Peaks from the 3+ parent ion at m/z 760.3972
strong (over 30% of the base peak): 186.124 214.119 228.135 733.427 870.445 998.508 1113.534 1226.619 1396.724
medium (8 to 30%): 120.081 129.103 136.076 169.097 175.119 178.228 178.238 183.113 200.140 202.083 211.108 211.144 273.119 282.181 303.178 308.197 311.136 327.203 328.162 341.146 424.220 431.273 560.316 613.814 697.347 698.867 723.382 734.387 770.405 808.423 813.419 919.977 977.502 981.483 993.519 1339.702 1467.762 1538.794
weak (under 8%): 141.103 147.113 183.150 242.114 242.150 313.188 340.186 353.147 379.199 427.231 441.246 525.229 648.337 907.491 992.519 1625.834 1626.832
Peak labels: 120.081 [immonium F] | 136.076 [immonium Y] | 175.119 [y1] | 186.124 [internal-NV-CO] | 200.140 [a2] | 202.083 [internal-NS] | 211.108 [b2-NH3] | 214.119 [internal-NV] | 228.135 [b2] | 242.150 [internal-AGL] | 273.119 [internal-NSA] | 303.178 [y2] | 313.188 [internal-VNV] | 327.203 [b3] | 328.162 [internal-NVN] | 424.220 [b4-NH3] | 427.231 [internal-NVNV] | 431.273 [y3] | 441.246 [b4] | 560.316 [y4] | 613.814 [y9 2+] | 698.867 [y11 2+] | 723.382 [y5] | 734.387 [y12 2+] | 813.419 [y14 2+] | 870.445 [y6] | 919.977 [y16 2+] | 981.483 [y7-NH3] | 998.508 [y7] | 1113.534 [y8] | 1226.619 [y9] | 1339.702 [y10] | 1396.724 [y11] | 1467.762 [y12] | 1538.794 [y13] | 1625.834 [y14] | 1626.832 [y14 isotope]
Proposed sequence: INVNVNSAAGLLDQFYEKQR - secure, 99%
Mods: none | Calculated mass: 2278.1706 Da | Precursor mass error: -0.4 ppm | Cleavages seen: 17 of 19 | Order taken from the database: I1-N2, V5-N6

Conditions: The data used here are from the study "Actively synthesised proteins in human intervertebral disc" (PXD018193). In terms of species, the sample is from Homo sapiens. Proteolysis was carried out with trypsin. Measured on Orbitrap Fusion Lumos (HCD).